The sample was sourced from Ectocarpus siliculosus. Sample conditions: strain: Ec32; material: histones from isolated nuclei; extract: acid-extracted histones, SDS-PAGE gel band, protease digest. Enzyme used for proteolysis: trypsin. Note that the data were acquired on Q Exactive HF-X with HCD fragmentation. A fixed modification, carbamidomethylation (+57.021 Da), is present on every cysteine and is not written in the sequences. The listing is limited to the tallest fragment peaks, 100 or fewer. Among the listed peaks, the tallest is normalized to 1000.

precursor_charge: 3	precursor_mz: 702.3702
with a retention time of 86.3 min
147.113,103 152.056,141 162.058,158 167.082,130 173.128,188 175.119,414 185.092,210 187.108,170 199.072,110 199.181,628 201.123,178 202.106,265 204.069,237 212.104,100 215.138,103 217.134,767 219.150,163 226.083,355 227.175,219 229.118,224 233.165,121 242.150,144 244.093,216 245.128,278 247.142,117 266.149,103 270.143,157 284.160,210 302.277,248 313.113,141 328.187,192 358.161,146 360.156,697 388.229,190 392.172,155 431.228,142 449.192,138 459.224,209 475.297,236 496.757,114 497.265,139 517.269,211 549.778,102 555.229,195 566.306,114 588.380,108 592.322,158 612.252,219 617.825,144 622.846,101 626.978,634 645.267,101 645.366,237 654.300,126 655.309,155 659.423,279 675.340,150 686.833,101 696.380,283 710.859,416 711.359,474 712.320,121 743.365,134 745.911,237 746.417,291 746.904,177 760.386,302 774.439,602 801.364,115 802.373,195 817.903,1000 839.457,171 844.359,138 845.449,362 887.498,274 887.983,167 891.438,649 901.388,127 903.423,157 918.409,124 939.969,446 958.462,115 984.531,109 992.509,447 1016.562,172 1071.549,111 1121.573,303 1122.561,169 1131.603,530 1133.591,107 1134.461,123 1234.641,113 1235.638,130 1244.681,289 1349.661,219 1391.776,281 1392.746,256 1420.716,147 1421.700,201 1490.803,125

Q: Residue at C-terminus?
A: Arginine [R].

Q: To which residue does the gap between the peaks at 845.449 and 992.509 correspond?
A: A gap of 147.060 fits phenylalanine (F), residue mass 147.068.

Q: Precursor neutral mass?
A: Taking the proton mass 1.00728 off the m/z and then multiplying by 3 gives 2104.089 Da.

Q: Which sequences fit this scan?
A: LLPFDVADLEFAEKEAAAR - almost certain

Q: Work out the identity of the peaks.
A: y_1 +R at 175.12; y_4 +AAA at 388.23; y_5 +E at 517.27; y_6 +K at 645.37; y_8 +AE at 845.45; y_9 +F at 992.51; y_9^2 at 496.76; y_10 +E at 1121.57; y_11 +L at 1234.64; y_11^2 at 617.83; y_12 +D at 1349.66; y_12^2 at 675.34; y_13 +A at 1420.72; y_13^2 at 710.86; y_14^2 +V at 760.39; y_15^2 +D at 817.90; y_16^2 +F at 891.44; y_17^2 +P at 939.97; y_17^3 at 626.98; b_2 +LL at 227.18; b_9 at 984.53; a_2 at 199.18; int. DLE at 358.16; int. PFD at 360.16; int. PFDV at 459.22; y_13^2 iso1 at 711.36; y_11 iso1 at 1235.64
Probable co-eluting peptide: ENSPSVVFIDEIDAIATKR/3 at m/z 702.04, with b_2 at 244.09; y_4 at 475.30; y_5 at 588.38; y_6 at 659.42; y_10 at 1131.60; y_11 at 1244.68